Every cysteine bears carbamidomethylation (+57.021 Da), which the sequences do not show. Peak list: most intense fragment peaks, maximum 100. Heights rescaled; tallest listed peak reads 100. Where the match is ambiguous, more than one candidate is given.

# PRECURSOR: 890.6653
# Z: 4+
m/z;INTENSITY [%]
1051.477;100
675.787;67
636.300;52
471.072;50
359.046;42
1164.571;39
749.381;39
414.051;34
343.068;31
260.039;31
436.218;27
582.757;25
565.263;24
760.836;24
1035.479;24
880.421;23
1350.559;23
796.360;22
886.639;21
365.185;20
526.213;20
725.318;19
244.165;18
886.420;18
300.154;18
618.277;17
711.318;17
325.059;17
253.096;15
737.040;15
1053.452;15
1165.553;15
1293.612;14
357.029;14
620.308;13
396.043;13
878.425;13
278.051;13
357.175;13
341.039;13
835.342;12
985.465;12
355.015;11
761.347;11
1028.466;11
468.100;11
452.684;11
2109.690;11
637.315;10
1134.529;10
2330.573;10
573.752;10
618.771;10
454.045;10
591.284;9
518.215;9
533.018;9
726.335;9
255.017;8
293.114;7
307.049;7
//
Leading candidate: MSKEVEDSELADVAAVSAGNNYEVGNMIAEAM(+15.99)AK
Match confidence: 75%
Other candidates: M(+15.99)SKEVEDSELADVAAVSAGNNYEVGNMIAEAMAK 15%
The site of the modification is ambiguous.
Observed mass: 3558.632 Da
Peak identities (best match): [(365.19, "y3"), (436.22, "y4"), (565.26, "y5"), (636.30, "y6"), (749.38, "y7"), (880.42, "y8"), (1051.48, "y10"), (1028.47, "y20++"), (518.22, "b9++"), (618.28, "y6-H2O"), (300.15, "int LAD"), (357.18, "int ADVA")]

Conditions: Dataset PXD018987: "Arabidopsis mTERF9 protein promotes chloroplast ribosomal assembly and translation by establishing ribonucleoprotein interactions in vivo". Sample: Arabidopsis thaliana. Digest: trypsin. Spectra were acquired on Q Exactive.